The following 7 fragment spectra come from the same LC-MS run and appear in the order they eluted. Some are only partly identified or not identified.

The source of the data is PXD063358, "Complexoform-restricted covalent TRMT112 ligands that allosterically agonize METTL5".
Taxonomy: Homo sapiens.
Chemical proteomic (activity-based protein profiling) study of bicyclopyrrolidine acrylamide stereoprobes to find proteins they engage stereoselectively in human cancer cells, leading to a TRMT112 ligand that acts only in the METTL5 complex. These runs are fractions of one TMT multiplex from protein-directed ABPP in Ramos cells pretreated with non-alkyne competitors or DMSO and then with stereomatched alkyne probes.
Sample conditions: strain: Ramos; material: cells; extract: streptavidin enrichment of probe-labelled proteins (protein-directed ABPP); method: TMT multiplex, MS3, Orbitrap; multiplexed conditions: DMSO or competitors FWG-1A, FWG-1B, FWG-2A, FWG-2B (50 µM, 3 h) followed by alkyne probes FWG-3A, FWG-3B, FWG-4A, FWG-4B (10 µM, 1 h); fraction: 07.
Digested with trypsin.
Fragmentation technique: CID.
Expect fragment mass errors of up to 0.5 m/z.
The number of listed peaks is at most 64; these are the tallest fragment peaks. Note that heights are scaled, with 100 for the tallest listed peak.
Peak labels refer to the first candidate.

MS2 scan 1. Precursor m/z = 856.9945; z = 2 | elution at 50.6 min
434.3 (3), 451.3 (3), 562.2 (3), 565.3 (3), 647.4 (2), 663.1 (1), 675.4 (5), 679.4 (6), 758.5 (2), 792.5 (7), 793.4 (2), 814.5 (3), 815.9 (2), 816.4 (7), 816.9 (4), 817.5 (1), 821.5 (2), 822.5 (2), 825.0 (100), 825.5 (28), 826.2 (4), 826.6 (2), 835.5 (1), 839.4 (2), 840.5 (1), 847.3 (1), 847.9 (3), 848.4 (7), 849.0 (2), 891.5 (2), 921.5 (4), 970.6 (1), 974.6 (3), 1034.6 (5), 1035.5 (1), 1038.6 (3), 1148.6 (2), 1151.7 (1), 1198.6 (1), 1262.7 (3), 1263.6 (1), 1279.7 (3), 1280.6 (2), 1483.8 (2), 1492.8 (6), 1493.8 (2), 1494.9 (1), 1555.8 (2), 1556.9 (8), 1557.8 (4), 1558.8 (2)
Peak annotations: y1+ 451.3; b2+ 562.2; y2+ 565.3; a3+ 647.4; b3+ 675.4; y3+ 679.4; y4+ 792.5; y4+ M+1 793.4; b4+ 822.5; prec-H2O++ 847.9; y5+ 891.5; b5+ 921.5; b6+ 1034.6; b6+ M+1 1035.5; y6+ 1038.6; b7+ 1148.6; y8+ 1279.7; y8+ M+1 1280.6
Interpretation: (tmtpro)-EQIM(ox)VLNNK(tmtpro)
Posterior probability: 99%
Molecular formula: C62[13C]14H131N15[15N]4O22S | Calculated monoisotopic mass: 1711.9788 Da | Intensity explained: 21% | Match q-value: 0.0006 | Species: Homo sapiens

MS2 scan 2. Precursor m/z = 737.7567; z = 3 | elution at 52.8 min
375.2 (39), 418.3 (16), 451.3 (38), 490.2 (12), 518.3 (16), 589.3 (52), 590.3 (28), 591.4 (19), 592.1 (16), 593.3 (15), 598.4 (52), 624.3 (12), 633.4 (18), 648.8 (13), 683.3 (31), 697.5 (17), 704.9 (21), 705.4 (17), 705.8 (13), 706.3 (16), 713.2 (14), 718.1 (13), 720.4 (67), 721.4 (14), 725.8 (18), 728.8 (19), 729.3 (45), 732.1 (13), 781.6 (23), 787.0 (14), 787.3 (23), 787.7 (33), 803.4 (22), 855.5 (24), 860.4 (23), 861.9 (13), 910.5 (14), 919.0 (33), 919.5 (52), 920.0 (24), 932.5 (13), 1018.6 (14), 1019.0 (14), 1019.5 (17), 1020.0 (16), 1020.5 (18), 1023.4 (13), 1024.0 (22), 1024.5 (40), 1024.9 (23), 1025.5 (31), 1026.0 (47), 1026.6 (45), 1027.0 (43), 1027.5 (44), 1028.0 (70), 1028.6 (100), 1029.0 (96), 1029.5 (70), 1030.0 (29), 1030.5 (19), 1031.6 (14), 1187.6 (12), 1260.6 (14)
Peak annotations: y3+ 375.2; y4+ 490.2; y5+ 589.3; b7++ 704.9; prec-H2O+++ 732.1; y7+ 803.4; b10++ 861.9; b11++ 919.5; b13++ 1019.5
Interpretation: (tmtpro)-SNNK(tmtpro)ENITIVDISR
Posterior probability: 80%

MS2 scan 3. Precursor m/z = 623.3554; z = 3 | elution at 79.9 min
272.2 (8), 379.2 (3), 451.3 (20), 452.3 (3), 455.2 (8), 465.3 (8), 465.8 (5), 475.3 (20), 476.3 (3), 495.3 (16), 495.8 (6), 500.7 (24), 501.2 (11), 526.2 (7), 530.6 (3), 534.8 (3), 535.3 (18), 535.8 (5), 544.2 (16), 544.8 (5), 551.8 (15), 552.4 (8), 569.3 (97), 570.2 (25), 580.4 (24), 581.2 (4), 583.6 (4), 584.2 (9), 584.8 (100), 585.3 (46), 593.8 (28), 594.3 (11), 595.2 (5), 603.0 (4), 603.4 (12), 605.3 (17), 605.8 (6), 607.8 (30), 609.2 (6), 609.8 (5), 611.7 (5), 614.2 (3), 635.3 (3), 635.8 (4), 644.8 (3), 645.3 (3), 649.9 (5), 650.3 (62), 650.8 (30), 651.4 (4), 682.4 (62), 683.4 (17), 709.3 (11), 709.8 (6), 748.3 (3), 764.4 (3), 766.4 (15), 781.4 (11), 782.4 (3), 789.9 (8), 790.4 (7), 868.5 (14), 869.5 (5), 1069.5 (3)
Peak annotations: y2+ 272.2; b8++ 465.3; b2+ 475.3; b2+ M+1 476.3; b9++ 500.7; b10-H2O++ 535.3; b10++ 544.2; y5+ 569.3; y5+ M+1 570.2; b11-H2O++ 584.8; b11++ 593.8; b12++ 650.3; y6+ 682.4; y6+ M+1 683.4; y7+ 781.4; y7+ M+1 782.4; b15-H2O++ 789.9; y8+ 868.5; y8+ M+1 869.5; b10-H2O+ 1069.5
Interpretation: (tmtpro)-AVPGGAGDASVLPSLPR
Posterior probability: 90%
Molecular formula: C76[13C]7H139N21[15N]2O25 | Calculated monoisotopic mass: 1867.0488 Da | Intensity explained: 57% | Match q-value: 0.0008 | Species: Homo sapiens

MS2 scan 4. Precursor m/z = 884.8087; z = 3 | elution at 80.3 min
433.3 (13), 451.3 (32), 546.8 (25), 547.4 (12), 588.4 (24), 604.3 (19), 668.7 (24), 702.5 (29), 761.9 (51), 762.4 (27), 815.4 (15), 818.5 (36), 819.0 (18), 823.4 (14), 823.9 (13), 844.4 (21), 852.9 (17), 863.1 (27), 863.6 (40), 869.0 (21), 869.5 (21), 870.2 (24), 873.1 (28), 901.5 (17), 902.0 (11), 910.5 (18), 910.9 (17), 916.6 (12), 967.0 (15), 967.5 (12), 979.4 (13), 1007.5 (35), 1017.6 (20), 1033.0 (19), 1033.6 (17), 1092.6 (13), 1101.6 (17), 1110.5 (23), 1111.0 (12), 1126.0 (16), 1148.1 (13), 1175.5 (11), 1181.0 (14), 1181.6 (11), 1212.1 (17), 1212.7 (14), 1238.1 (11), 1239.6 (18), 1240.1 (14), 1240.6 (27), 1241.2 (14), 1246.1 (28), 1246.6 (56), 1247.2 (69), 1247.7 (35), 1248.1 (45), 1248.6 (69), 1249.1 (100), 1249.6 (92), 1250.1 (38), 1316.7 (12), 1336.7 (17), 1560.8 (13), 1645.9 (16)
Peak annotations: b1+ 433.3; y6++ 546.8; y8++ 668.7; y11++ 823.4; b4+ 844.4; b5+ 1007.5; y6+ 1092.6; y15++ 1110.5; b13++ 1126.0; b14++ 1175.5; b15++ 1239.6; b8+ 1316.7; y8+ 1336.7; b10+ 1560.8; y11+ 1645.9
Interpretation: (tmtpro)-QFTYYPLVEDK(tmtpro)EEVQR
Posterior probability: 99%
Molecular formula: C109[13C]14H188N24[15N]4O36 | Calculated monoisotopic mass: 2651.4092 Da | Intensity explained: 17% | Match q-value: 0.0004 | Species: Homo sapiens

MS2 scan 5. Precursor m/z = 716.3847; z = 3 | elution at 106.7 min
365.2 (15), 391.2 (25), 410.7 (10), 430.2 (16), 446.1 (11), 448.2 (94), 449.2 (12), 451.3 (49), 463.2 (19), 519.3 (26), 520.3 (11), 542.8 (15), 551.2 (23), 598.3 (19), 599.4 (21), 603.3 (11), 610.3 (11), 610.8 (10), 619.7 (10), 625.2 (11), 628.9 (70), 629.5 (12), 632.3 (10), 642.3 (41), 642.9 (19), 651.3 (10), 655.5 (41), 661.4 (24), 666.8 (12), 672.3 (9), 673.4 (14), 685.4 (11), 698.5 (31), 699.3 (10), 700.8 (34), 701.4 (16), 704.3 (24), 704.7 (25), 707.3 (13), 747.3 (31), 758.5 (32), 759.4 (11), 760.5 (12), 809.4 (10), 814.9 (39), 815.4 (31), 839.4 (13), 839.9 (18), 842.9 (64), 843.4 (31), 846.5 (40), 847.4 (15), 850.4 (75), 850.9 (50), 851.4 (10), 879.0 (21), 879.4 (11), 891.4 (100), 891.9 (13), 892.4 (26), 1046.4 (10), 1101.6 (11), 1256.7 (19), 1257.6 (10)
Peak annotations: y3+ 391.2; y4-H2O+ 430.2; y4+ 448.2; y4+ M+1 449.2; y5+ 519.3; y5+ M+1 520.3; b3+ 603.3; y12++ 628.9; y6+ 632.3; b10-H2O++ 642.3; b10++ 651.3; b11++ 700.8; y7+ 747.3; b12++ 758.5; b13++ 814.9; y8+ 846.5; y8+ M+1 847.4; b14++ 850.4; b15++ 879.0; b6+ 891.4; y10+ 1046.4; b8+ 1101.6; y12+ 1256.7; y12+ M+1 1257.6
Interpretation: (tmtpro)-GLQC(cam)GAPLSLVDLAGSER
Posterior probability: 99%
Molecular formula: C85[13C]7H156N24[15N]2O30S | Calculated monoisotopic mass: 2146.1377 Da | Intensity explained: 49% | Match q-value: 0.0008 | Species: Homo sapiens

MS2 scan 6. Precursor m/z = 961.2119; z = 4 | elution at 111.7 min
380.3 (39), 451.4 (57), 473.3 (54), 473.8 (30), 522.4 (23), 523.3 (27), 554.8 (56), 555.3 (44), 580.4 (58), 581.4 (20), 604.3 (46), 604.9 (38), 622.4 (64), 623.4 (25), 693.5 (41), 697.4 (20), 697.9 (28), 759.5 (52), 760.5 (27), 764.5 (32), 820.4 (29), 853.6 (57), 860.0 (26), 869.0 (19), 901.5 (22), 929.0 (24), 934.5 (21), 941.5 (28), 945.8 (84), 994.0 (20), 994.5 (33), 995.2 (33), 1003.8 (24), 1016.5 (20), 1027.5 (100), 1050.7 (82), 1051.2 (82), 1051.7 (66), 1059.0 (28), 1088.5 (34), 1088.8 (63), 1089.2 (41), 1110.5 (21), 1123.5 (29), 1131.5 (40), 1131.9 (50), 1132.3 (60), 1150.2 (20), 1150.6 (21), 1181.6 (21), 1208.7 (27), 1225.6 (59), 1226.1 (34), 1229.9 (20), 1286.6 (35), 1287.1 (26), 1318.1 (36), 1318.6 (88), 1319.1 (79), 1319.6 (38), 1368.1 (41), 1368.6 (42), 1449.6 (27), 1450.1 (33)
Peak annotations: b4++ 380.3; y1+ 451.4; b5++ 473.3; b2+ 523.3; b6++ 554.8; y2+ 580.4; y2+ M+1 581.4; b7++ or b3-H2O+ 604.3; b3+ 622.4; b3+ M+1 623.4; y3+ 693.5; b9++ 697.4; b4+ 759.5; b4+ M+1 760.5; y4+ 764.5; y15++ 994.0; b25+++ 1050.7; b26+++ 1088.5; b27+++ 1131.5; y21++ 1318.6; y22++ 1368.1; y23++ 1449.6
Interpretation: (tmtpro)-AFVHWYVGEGM(ox)EEGEFSEAREDMAALEK(tmtpro)
Posterior probability: 50%
Competing matches: (tmtpro)-AFVHWYVGEGMEEGEFSEAREDM(ox)AALEK(tmtpro) [35%]

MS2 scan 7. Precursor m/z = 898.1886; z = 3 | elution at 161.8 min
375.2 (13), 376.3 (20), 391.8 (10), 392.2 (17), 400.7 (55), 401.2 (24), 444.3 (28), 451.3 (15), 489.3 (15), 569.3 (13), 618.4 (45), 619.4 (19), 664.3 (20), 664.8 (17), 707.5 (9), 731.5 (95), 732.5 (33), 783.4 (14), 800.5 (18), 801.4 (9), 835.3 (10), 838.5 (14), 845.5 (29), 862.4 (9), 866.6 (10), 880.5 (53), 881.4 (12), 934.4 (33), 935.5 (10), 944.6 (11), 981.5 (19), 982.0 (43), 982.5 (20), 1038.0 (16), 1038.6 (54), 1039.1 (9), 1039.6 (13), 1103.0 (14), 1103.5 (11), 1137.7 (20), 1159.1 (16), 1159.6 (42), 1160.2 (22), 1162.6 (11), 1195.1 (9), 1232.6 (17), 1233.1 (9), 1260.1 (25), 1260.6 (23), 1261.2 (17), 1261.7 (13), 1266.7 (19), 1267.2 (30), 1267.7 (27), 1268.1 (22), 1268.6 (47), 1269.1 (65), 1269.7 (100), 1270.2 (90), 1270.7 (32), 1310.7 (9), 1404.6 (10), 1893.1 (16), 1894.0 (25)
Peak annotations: b1+ 376.3; y6++ 400.7; y3+ 444.3; b2+ 489.3; b8++ 569.3; b3+ 618.4; b3+ M+1 619.4; y11++ 664.3; b4+ 731.5; b4+ M+1 732.5; y6-NH3+ 783.4; y6+ 800.5; y6+ M+1 801.4; b14-H2O++ 880.5; y17++ 982.0; y18++ 1038.0; y19++ 1103.0; b8+ 1137.7; y20++ 1159.6; b20++ 1260.1; y11-NH3+ 1310.7; b15+ 1893.1
Interpretation: (tmtpro)-ALELPPLVVEGIELDQLDLRR
Posterior probability: 99%
Molecular formula: C115[13C]7H207N29[15N]2O36 | Calculated monoisotopic mass: 2691.5496 Da | Intensity explained: 39% | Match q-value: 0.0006 | Species: Homo sapiens